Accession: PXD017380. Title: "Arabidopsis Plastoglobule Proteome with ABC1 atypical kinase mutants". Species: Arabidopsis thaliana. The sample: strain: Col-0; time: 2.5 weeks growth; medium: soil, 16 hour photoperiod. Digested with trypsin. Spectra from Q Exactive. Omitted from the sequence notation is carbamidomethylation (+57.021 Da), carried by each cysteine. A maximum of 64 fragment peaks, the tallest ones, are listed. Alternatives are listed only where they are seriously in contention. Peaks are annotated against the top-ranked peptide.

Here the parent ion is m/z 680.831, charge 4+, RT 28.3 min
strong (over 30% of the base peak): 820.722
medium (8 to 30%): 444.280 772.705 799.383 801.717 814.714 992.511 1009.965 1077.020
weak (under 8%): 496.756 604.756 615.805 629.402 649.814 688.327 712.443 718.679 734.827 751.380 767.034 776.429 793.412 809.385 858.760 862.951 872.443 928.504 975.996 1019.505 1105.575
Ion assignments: [(444.280, "y4"), (629.402, "y6 +GK"), (776.429, "y7 +M(+15.99)"), (992.511, "y9 +SE"), (496.756, "y9²⁺"), (1105.575, "y10 +L"), (975.996, "y17²⁺"), (1019.505, "y18²⁺ +S"), (1077.020, "y19²⁺ +D"), (772.705, "y20³⁺ +Y"), (801.717, "y21³⁺ +S"), (820.722, "y22³⁺ +G"), (734.827, "b13-H2O²⁺")]
Ranking:
1) FLGSYDSSDKEKEELSEM(+15.99)GKPVTK (confidence 0.90)
Modifications: oxidation on M18
Theoretical neutral mass: 2719.2898 Da
Cleavages seen: 11 of 23
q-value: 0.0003